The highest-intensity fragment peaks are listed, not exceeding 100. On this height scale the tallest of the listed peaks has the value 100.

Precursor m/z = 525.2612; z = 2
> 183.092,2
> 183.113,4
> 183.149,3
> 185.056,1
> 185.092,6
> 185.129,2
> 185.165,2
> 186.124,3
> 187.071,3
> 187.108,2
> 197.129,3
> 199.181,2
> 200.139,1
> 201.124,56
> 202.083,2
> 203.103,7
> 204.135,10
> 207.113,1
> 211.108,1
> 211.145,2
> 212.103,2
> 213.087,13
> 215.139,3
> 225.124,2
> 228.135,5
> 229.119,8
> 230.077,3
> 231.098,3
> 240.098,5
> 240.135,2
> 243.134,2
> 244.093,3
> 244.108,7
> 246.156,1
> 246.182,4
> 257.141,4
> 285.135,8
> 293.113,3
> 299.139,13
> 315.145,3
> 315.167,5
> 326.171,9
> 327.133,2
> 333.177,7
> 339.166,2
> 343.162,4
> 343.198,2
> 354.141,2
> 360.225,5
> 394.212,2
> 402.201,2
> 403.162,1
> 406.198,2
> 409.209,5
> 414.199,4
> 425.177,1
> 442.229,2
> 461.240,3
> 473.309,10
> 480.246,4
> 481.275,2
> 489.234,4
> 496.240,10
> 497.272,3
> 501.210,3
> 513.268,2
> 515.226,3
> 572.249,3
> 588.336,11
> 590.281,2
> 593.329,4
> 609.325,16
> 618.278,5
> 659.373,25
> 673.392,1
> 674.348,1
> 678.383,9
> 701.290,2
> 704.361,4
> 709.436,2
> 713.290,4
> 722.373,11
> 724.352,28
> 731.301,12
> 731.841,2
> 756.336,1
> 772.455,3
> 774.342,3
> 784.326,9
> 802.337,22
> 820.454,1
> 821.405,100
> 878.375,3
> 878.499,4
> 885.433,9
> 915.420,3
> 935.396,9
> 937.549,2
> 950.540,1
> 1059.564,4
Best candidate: DLPDLYEGK [near certain]
Modifications: none
Error: +0.1 ppm
Explained intensity: 47%
Cleavages seen: 6 of 8
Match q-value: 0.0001
From protein: SAGA complex/transcription factor TFIID complex subunit TAF6 (TAF6, P53040)
Residues: 467-475
Neutral mass: 1048.508 Da
Order not fixed by the main ion series: D1-L2, G8-K9
Annotation:
mz,ion
183.149,internal-LP-CO
185.092,internal-PD-CO
186.124,y2-H2O+
187.071,internal-EG
187.108,y2-NH3+
201.124,a2+
204.135,y2+
211.108,b2-H2O+
211.145,internal-LP
213.087,internal-PD
229.119,b2+
293.113,internal-YE
315.167,y3-H2O+
326.171,b3+
333.177,y3+
402.201,y7-H2O++
406.198,internal-LYE
489.234,internal-PDLY
496.240,y4+
609.325,y5+
618.278,internal-PDLYE
724.352,y6+
821.405,y7+

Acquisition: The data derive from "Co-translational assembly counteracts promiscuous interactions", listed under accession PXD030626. Material from Saccharomyces cerevisiae was analysed. Protein cleavage by trypsin. The spectra were recorded on Orbitrap Fusion Lumos. Note that fragments of known charge are reported as if singly charged.